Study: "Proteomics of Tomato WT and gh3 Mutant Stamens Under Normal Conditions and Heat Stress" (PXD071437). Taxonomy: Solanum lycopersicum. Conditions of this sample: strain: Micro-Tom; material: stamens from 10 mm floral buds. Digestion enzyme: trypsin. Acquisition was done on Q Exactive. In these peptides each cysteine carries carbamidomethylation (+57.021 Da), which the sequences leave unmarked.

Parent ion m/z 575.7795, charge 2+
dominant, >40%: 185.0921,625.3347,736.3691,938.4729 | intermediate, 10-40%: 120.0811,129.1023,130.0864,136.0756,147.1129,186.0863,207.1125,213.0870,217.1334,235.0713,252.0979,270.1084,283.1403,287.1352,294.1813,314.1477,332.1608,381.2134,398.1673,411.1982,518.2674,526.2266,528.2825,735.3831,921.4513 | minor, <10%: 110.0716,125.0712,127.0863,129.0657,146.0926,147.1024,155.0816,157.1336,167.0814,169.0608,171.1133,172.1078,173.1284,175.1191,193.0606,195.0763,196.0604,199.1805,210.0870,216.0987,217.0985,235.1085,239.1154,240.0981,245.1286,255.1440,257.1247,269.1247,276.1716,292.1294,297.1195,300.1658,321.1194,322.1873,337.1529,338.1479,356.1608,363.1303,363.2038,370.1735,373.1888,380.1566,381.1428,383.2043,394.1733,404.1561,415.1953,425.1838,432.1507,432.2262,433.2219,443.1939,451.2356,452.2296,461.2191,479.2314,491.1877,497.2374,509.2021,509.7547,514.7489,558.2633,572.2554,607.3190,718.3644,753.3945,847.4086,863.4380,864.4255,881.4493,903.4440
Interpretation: DPGQQPFSFK [near certain, 99%]
Formula: C53H75N13O16
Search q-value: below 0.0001
Source protein: peptidylprolyl isomerase (CIP3, Q2VY16)
Protein positions: 44-53
Measured neutral mass: 1149.544 Da
Order not shown by the fragments: none
Peak assignments:
147.1129,y1
294.1813,y2
381.2134,y3
528.2825,y4
625.3347,y5
753.3945,y6
881.4493,y7
938.4729,y8
518.2674,y9 2+
213.0870,b2
270.1084,b3
398.1673,b4
526.2266,b5
129.1023,y1-H2O
130.0864,y1-NH3
276.1716,y2-H2O
363.2038,y3-H2O
607.3190,y5-H2O
735.3831,y6-H2O
736.3691,y6-NH3
863.4380,y7-H2O
864.4255,y7-NH3
432.2262,y7-H2O 2+
921.4513,y8-NH3
509.7547,y9-NH3 2+
195.0763,b2-H2O
252.0979,b3-H2O
380.1566,b4-H2O
381.1428,b4-NH3
509.2021,b5-NH3
185.0921,a2
370.1735,a4
127.0863,internal PG-CO
155.0816,internal PG
186.0863,internal GQ
207.1125,internal FS-CO
217.0985,internal FS-H2O
217.1334,internal PF-CO
235.1085,internal FS
245.1286,internal PF
257.1247,internal QQ
283.1403,internal PGQ
314.1477,internal GQQ
332.1608,internal PFS
373.1888,internal QPF
411.1982,internal PGQQ
479.2314,internal PFSF
120.0811,immonium F